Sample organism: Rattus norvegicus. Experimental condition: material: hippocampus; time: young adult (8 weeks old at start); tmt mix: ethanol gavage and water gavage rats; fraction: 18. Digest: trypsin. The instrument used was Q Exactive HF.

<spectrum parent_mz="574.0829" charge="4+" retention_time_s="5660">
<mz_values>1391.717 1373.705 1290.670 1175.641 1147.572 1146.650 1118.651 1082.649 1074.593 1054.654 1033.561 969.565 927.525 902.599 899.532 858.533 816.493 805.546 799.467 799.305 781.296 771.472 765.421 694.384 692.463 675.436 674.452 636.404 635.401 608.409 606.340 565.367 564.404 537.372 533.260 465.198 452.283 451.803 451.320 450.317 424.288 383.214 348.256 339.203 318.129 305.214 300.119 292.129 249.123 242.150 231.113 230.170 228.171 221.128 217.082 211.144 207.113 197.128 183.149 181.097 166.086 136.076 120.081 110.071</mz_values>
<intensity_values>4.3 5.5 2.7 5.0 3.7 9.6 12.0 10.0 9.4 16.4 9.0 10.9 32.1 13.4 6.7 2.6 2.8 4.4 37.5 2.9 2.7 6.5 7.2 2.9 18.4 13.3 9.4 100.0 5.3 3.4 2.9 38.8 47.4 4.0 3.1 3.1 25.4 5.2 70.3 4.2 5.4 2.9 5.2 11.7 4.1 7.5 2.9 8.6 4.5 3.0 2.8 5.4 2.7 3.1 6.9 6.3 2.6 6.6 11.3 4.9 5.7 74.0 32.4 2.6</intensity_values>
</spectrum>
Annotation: imm F (120.08); imm Y (136.08); int. PL-CO (183.15); int. PL (211.14); int. TD (217.08); int. FT-CO (221.13); int. FT-H2O (231.11); int. LQ (242.15); int. FT (249.12); int. YQ (292.13); int. TDT-H2O (300.12); cleaved tag (305.21); int. TDT (318.13); int. PLQ (339.20); a1 (424.29); y1 (451.32); y5^2+ (451.80); b1 (452.28); int. FTDT (465.20); a2 (537.37); y2 (564.40); b2 (565.37); a3 (608.41); b3 (636.40); y3-H2O (674.45); y3-NH3 (675.44); y3 (692.46); a4 (771.47); b4 (799.47); y4 (805.55); a5 (899.53); y5 (902.60); b5 (927.53); b6 (1074.59); b7 (1175.64); b8 (1290.67); b9-H2O (1373.71); b9 (1391.72)
Proposed sequence: [TMTpro]-FIAYQFTDTPLQIK[TMTpro] (99%)
PTMs: a TMTpro tag on the N-terminus and a TMTpro tag on K14; Calculated mass: 2292.3015 Da; Error: +0.4 ppm; Cleavages seen: 13 of 13; Precursor neutral mass: 2292.302 Da; Order not fixed by the main ion series: none